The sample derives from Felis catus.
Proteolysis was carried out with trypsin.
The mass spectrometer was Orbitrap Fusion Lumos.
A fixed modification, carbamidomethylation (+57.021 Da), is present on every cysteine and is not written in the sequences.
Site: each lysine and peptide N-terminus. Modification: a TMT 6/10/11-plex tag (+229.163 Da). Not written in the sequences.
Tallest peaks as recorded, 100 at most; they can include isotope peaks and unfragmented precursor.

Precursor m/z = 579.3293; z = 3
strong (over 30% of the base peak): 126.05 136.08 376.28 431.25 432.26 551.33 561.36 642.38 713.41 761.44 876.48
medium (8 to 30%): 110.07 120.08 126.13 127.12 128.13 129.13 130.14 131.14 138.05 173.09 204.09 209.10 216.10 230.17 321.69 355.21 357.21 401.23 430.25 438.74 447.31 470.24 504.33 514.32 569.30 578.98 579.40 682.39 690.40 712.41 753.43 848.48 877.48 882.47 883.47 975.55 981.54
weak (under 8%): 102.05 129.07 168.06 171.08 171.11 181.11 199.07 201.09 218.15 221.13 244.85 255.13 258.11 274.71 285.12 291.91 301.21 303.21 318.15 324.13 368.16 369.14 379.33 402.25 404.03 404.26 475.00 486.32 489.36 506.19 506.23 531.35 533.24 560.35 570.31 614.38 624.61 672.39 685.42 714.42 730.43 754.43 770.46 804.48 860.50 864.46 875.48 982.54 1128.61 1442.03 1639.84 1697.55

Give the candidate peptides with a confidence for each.
GNLQAYVAEGGAK 99%

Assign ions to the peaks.
imm. E	102.05
reporter	126.13
reporter	127.12
reporter	128.13
int. GA	129.07
reporter	129.13
reporter	130.14
reporter	131.14
imm. Y	136.08
int. VA	171.11
int. AE-CO	173.09
int. AE	201.09
intact tag	230.17
int. AEG	258.11
y1	376.28
b2	401.23
y2	447.31
a3	486.32
y3	504.33
b3	514.32
y4	561.36
a4	614.38
b4	642.38
y5-H2O	672.39
a5	685.42
y5	690.40
b5	713.41
b5 13C	714.42
y6	761.44
a6	848.48
y7	860.50
b6	876.48
b6 13C	877.48
b7	975.55

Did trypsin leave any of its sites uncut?
Missed cleavages: none.

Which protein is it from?
Aldehyde dehydrogenase domain-containing protein (ALDH16A1, A0ABI7Z6V8), residues 552 to 564.

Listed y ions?
y1, y2, y3, y4, y5, y6 and y7.